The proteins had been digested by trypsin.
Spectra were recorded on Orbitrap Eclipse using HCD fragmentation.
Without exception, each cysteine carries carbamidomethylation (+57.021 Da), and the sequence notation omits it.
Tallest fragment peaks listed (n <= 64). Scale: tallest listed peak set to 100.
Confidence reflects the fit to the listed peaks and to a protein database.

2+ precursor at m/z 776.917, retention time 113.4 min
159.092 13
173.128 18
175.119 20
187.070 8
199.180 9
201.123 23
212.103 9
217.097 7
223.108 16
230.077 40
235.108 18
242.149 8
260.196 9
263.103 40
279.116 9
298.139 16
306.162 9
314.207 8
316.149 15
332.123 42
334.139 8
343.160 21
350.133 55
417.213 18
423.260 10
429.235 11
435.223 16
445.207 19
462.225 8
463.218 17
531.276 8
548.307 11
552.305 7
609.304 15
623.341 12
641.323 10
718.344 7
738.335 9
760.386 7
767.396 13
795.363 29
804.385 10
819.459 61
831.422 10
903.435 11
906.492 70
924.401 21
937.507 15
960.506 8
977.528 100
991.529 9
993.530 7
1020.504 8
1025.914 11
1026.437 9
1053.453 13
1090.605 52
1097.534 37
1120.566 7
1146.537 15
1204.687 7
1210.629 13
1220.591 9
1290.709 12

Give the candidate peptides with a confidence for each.
FDSLLASPVAEYLK
Posterior probability: 0.99

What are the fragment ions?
[(173.128, "int. SL-CO"), (201.123, "int. SL"), (235.108, "a2"), (260.196, "y2"), (263.103, "b2"), (298.139, "int. DSL-H2O"), (314.207, "int. SLL"), (316.149, "int. DSL"), (332.123, "b3-H2O"), (350.133, "b3"), (423.260, "y3"), (429.235, "int. DSLL"), (435.223, "a4"), (445.207, "b4-H2O"), (463.218, "b4"), (552.305, "y4"), (623.341, "y5"), (819.459, "y7"), (831.422, "b8"), (906.492, "y8"), (960.506, "y9-NH3"), (977.528, "y9"), (1090.605, "y10")]

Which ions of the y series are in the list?
y2, y3, y4, y5, y7, y8, y9 and y10.

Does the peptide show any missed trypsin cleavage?
No missed cleavages.

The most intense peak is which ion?
The ion at m/z 977.528 is y9, corresponding to the last 9 residues (ASPVAEYLK), charge 1+.

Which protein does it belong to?
Adenylyl cyclase-associated protein (Cap1, G3HN88), residues 46 to 59.